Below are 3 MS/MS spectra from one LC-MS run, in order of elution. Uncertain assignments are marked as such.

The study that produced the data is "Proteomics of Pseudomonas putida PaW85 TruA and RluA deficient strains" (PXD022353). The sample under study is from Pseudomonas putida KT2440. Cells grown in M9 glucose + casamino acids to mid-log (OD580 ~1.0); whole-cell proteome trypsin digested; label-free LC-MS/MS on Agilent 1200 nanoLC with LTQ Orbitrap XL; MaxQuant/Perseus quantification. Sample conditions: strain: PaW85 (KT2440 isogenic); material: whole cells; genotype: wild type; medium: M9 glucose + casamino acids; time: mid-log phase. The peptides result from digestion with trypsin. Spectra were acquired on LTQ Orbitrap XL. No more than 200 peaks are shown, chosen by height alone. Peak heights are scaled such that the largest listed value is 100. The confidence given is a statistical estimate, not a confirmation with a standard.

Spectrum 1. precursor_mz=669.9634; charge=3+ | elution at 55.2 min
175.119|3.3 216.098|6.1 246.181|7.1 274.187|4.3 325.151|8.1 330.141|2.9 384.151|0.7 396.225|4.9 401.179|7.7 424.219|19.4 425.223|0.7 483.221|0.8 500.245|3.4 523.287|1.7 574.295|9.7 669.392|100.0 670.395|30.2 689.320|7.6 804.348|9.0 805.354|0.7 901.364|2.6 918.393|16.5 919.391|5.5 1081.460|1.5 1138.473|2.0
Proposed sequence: TNNAVQQNGYNDDGNEVR 0.99
PTMs: none | Matched intensity: 33% | Bonds covered: 12 of 17 | Protein's organism: Pseudomonas putida
Matched peaks: 175.119 (y1 +R), 274.187 (y2 +V), 574.295 (y5 +GNE), 689.320 (y6 +D), 804.348 (y7 +D), 918.393 (y8 +N), 1081.460 (y9 +Y), 1138.473 (y10 +G), 216.098 (b2 +TN), 330.141 (b3 +N), 401.179 (b4 +A), 500.245 (b5 +V), 901.364 (y8-NH3), 384.151 (b4-NH3), 483.221 (b5-NH3), 805.354 (y7 isotope), 919.391 (y8 isotope)

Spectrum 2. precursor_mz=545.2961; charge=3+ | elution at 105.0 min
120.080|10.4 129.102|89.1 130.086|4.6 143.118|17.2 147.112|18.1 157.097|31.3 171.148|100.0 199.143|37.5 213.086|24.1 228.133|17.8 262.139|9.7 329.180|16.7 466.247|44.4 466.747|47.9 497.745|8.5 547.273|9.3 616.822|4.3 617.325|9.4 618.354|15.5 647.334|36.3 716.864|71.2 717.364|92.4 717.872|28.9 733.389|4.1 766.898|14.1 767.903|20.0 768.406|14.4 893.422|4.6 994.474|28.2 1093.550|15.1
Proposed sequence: VGALSIVTASKDESTR 0.90
PTMs: none | Matched intensity: 34% | Bonds covered: 7 of 15 | Protein's organism: Pseudomonas putida
Matched peaks: 893.422 (y8), 994.474 (y9 +T), 497.745 (y9 2+), 1093.550 (y10 +V), 547.273 (y10 2+), 647.334 (y12 2+ +SI), 767.903 (y15 2+ +GAL), 157.097 (b2 +VG), 228.133 (b3 +A), 129.102 (a2), 329.180 (int(GALS)), 768.406 (y15 2+ isotope)

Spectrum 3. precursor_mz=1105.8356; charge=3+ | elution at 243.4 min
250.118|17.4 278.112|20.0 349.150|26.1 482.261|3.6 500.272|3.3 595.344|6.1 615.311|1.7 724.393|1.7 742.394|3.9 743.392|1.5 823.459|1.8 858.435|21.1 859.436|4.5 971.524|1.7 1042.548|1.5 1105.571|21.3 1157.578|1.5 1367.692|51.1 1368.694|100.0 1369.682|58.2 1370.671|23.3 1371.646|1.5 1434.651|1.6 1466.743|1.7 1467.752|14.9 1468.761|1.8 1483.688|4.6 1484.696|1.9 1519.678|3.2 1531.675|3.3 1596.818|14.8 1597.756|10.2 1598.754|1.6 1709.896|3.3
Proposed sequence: NYAVDFDGDGHINIWNDPDDAIGSVASYFK 0.80; NYAVDFDGDGHINIWNNPDDAIGSVASYFK as its M+1 isotope 0.05
The fragments do not clearly separate these candidates.
Matched peaks, assuming the first: 615.311 (y5), 858.435 (y8 +GSV), 971.524 (y9 +I), 1042.548 (y10 +A), 1157.578 (y11 +D), 1434.651 (y26 2+), 1519.678 (y28 2+ +AV), 278.112 (b2 +NY), 349.150 (b3 +A), 1531.675 (b14), 250.118 (a2), 859.436 (y8 isotope)